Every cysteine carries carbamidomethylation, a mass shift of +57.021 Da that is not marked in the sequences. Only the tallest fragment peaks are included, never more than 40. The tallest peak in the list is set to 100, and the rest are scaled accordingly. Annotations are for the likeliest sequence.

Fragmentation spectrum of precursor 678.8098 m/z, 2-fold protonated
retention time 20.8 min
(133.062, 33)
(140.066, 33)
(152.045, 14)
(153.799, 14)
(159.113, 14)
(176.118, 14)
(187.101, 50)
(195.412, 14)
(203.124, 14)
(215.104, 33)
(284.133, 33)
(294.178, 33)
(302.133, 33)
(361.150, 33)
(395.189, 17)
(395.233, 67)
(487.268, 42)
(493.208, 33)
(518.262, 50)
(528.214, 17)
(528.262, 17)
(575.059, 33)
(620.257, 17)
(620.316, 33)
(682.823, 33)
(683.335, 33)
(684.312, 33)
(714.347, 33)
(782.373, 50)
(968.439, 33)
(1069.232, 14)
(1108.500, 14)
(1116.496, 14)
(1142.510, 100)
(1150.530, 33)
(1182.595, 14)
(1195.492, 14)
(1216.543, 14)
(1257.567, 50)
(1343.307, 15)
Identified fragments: 294.178 [y2] | 395.233 [y3] | 782.373 [y7] | 968.439 [y9] | 1142.510 [y11] | 1257.567 [y12] | 215.104 [b2] | 302.133 [b3] | 620.257 [y12-H2O++]
Plausible peptides:
- VDSSGEVCGATFK 99%
Modified residues: only the fixed ones
Mass error: +1.7 ppm
Share of listed intensity explained: 35%
Bond coverage: 7 of 12
Taxon: Cicer arietinum
Precursor neutral mass: 1355.605 Da
Order not fixed by the main ion series: G5-E6, V7-A10, F12-K13

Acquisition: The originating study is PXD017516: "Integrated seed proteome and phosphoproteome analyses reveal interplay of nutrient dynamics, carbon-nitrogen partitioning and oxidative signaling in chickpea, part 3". Source organism: Cicer arietinum. Sample conditions: material: seed; extract: TiO2 phosphopeptide enrichment. The digest was prepared with trypsin. Acquisition was done on TripleTOF 6600.